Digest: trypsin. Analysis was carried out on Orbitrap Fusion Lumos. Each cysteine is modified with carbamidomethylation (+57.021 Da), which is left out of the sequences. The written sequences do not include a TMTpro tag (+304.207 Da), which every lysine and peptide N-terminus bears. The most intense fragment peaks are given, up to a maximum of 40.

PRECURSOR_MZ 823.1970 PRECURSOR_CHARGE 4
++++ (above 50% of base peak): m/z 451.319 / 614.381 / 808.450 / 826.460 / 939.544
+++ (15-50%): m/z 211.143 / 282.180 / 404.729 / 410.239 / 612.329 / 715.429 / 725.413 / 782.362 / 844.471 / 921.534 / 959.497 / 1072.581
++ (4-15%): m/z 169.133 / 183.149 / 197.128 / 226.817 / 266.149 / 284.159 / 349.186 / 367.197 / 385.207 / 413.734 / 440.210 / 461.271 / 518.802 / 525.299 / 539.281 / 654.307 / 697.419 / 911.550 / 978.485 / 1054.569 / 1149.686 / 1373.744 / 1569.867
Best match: GYSLTIPIAQEDGAPVSTILDETYK [very high]
Elemental formula: C136[13C]14H239N29[15N]4O48
Monoisotopic mass: 3288.7626 Da
Bonds covered: 14 of 24
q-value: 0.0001
Precursor neutral mass: 3288.759 Da
Order not fixed by the main ion series: G1-Y2, P7-I8, A9-A14, P15-V16, S17-I19
Peak annotations: internal PV-CO 169.133, internal IP-CO 183.149, internal PV 197.128, internal IP 211.143, internal PVS-H2O 266.149, internal PIA 282.180, internal PVS 284.159, internal PVST 385.207, internal PIAQ 410.239, y4-H2O++ 413.734, y1 451.319, b2 525.299, internal PIAQE 539.281, b3 612.329, y2 614.381, internal PIAQED 654.307, y3-H2O 697.419, y3 715.429, b4 725.413, b5-H2O 808.450, b5 826.460, y4 844.471, a6 911.550, b6-H2O 921.534, b6 939.544, y5 959.497, y6-H2O 1054.569, y6 1072.581, b8 1149.686, y9 1373.744, y11 1569.867